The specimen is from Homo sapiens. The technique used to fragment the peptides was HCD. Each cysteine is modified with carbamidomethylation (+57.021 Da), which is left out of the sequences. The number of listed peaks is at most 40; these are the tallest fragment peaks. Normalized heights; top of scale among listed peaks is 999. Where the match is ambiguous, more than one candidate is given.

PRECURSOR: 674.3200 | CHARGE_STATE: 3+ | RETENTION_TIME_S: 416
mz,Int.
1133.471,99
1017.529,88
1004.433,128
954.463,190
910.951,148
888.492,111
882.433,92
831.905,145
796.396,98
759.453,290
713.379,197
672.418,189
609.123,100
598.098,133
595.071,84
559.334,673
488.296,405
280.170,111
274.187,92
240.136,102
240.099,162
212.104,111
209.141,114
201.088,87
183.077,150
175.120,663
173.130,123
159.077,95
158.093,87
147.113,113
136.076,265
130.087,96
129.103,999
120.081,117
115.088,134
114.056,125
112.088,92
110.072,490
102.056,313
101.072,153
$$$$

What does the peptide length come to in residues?
Residues: 19.

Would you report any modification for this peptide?
Yes, list acetylation on the N-terminus.

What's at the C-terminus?
Residue: arginine (R).

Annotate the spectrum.
  175.120 y1
  488.296 y4
  559.334 y5
  280.170 y5^2
  672.418 y6
  759.453 y7
  888.492 y8
  1017.529 y9
  796.396 y14^2
  831.905 y15^2
  882.433 y16^2
  910.951 y17^2
  954.463 y18^2
  114.056 b1
  201.088 b2
  1004.433 b10
  1133.471 b11
  158.093 y1-NH3
  183.077 b2-H2O
  240.099 b3-H2O
  159.077 int GT
  101.072 imm Q
  102.056 imm E
  112.088 imm R-NH3

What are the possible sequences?
(+42.01)-ASGTASRSEDEESLAGQKR
Confidence: 99%